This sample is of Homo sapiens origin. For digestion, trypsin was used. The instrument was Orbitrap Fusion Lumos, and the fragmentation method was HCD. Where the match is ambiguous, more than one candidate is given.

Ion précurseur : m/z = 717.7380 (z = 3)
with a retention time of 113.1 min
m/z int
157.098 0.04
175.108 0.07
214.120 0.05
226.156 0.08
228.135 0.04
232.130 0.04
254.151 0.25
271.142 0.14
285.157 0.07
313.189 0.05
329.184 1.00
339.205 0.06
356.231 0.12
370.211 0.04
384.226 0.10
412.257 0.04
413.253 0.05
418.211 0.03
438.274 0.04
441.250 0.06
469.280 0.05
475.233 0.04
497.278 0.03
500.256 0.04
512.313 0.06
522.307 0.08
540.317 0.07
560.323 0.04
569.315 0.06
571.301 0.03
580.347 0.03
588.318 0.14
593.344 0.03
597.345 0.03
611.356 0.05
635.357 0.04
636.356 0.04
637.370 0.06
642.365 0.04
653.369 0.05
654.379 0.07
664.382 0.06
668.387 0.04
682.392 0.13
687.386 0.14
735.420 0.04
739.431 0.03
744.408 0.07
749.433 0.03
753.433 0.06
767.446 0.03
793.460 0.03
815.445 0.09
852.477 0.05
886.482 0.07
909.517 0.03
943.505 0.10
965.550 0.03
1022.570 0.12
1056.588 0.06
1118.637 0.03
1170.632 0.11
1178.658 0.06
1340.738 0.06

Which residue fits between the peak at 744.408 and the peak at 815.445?
Gap of 71.037 observed, consistent with residue mass 71.037 for alanine (A).

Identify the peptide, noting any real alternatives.
AAQFGLVGAAGLGGLGVGGLGVPGVG 0.99

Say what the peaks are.
157.098 -> y2-H2O+; 175.108 -> y2+; 214.120 -> y3-H2O+; 228.135 -> internal VGA; 232.130 -> y3+; 254.151 -> internal GVP; 271.142 -> b3+; 285.157 -> internal GLGG; 313.189 -> internal AAGL; 329.184 -> y4+; 418.211 -> b4+; 475.233 -> b5+; 560.323 -> a6+; 588.318 -> b6+; 687.386 -> b7+; 744.408 -> b8+; 815.445 -> b9+; 886.482 -> b10+; 943.505 -> b11+; 1056.588 -> b12+; 1170.632 -> b14+; 1340.738 -> b16+